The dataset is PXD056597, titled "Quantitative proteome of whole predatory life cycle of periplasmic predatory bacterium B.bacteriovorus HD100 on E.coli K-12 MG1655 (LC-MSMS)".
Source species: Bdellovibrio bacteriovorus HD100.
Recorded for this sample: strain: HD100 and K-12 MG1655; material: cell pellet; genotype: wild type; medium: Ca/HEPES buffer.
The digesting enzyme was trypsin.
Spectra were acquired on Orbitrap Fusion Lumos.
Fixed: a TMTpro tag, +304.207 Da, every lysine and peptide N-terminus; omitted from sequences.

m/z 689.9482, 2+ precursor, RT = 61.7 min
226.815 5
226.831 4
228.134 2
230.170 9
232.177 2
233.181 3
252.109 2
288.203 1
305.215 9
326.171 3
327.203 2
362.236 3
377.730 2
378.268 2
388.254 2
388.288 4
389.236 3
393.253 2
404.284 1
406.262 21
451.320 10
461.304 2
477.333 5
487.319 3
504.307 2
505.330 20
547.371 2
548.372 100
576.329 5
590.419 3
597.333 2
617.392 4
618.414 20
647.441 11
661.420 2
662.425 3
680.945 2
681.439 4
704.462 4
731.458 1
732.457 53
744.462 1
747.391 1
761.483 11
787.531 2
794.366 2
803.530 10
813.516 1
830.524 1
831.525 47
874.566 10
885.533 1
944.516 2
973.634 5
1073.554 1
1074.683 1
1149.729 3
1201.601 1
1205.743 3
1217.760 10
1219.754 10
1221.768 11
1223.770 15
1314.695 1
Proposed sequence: TVLNVPK - firm
Mods: only the fixed ones
Chemical formula: C51[13C]14H113N11[15N]4O16
Intensity explained: 73%
Bond coverage: 6 of 6
Organism: Bdellovibrio bacteriovorus
Order not fixed by the main ion series: none
Fragment matches:
mz,ion
228.134,int. LN
305.215,whole tag
327.203,int. VLN
378.268,a_1
406.262,b_1
451.320,y_1
477.333,a_2
487.319,y_6++
505.330,b_2
548.372,y_2
590.419,a_3
618.414,b_3
647.441,y_3
680.945,parent-H2O++
681.439,parent-NH3++
704.462,a_4
732.457,b_4
744.462,y_4-NH3
761.483,y_4
803.530,a_5
813.516,b_5-H2O
831.525,b_5
874.566,y_5
973.634,y_6
Likely interfering peptide: AAGLHLQESIAEQGALR, charge 3, m/z 690.05; its peaks: y_2 288.203, b_3 504.307, b_4 617.392, y_9 944.516, y_10 1073.554, y_12 1314.695